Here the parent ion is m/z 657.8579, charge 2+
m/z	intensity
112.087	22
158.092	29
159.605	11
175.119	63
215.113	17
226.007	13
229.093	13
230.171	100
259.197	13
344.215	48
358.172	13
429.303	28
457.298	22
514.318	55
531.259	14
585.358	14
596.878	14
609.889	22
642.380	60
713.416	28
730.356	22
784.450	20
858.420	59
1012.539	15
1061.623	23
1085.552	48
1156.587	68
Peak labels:
- y1 +R, 175.12
- y7, 531.26
- y10 +GAA, 730.36
- y12 +GA, 858.42
- b2 +[TMT6plex]-GG, 344.22
- b3 +L, 457.30
- b4 +G, 514.32
- b5 +A, 585.36
- b6 +G, 642.38
- b7 +A, 713.42
- b8 +A, 784.45
- b12, 1012.54
- y1-NH3, 158.09
- y2-NH3, 215.11
- a1, 259.20
- a3, 429.30
- GGGG internal, 229.09
- immonium R-NH3, 112.09
- tag ion, 230.17
What it could be:
* [TMT6plex]-GGLGAGAAGGGGAGR, very strong, 99%
Elemental formula: C50[13C]4H92N19[15N]O18 | Matched intensity: 75% | Bond coverage: 9 of 14 | From protein: Autism susceptibility gene 2 protein (AUTS2, Q8WXX7) | Order not shown by the fragments: G1-G2, A13-G14

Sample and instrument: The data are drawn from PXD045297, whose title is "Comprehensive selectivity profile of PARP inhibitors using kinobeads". Source organism: Homo sapiens. Sample conditions: material: lysate mix of HEK293, K-562, HepG2 cells and placenta; method: kinobeads pull-down, TMT labelled. The peptides result from digestion with trypsin.